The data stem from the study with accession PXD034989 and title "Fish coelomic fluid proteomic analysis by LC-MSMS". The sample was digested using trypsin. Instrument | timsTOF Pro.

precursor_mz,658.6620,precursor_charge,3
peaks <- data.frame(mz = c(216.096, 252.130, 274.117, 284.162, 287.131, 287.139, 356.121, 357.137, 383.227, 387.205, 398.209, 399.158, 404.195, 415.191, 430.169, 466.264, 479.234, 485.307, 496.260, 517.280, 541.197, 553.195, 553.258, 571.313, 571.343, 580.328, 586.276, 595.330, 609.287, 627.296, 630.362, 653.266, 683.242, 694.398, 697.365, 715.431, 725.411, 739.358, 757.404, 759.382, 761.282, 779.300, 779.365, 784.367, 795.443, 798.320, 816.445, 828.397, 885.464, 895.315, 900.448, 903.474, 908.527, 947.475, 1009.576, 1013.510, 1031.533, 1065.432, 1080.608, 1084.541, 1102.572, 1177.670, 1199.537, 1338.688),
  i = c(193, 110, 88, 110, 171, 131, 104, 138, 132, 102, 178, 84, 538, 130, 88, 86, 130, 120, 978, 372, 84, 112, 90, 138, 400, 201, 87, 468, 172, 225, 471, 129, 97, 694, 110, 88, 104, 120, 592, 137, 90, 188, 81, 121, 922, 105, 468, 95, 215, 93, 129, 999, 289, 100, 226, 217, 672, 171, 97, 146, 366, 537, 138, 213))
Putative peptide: TTVDGYC[Carbamidomethyl]PATLTVVPSHR (99%)
Modified residues: carbamidomethylation on C7
Theoretical neutral mass: 1972.9677 Da
Matched intensity: 33%
Backbone bonds with an ion: 8 of 17
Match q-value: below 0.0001
Order not shown by the fragments: T1-C7, P15-R18
Peak identities:
* 284.162 = b(3)-H2O
* 383.227 = int. PATL
* 479.234 = y(4)-NH3
* 496.260 = y(4)
* 580.328 = y(11)-H2O++
* 595.330 = y(5)
* 694.398 = y(6)
* 779.300 = b(7)-H2O
* 795.443 = y(7)
* 828.397 = y(15)-NH3++
* 908.527 = y(8)
* 1009.576 = y(9)
* 1080.608 = y(10)
* 1177.670 = y(11)
Probable co-eluting peptide: TNAQSWLLC[Carbamidomethyl]PK/2 at m/z 659.34, with b(2) 216.096, y(3) 404.195, b(4) 415.191, y(4) 517.280, y(5) 630.362, y(6) 816.445, y(7) 903.474, y(8) 1031.533, y(9) 1102.572